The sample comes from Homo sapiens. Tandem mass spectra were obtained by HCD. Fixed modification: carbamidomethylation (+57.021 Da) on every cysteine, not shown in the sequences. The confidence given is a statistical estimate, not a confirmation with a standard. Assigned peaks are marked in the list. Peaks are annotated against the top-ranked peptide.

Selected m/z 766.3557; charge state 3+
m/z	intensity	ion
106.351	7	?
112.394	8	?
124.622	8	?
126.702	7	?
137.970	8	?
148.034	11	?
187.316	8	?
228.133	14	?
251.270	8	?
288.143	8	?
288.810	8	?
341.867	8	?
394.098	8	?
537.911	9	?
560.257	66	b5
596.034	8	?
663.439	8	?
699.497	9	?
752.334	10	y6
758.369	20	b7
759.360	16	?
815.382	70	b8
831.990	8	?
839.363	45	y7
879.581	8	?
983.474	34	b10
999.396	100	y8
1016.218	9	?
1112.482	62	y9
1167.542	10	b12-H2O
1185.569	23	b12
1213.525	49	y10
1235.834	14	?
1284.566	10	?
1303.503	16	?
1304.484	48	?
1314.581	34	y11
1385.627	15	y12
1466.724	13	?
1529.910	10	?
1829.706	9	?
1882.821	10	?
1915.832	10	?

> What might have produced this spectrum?
RGCSVPTGPATTICSSDKSCR
How sure: fairly high, 90%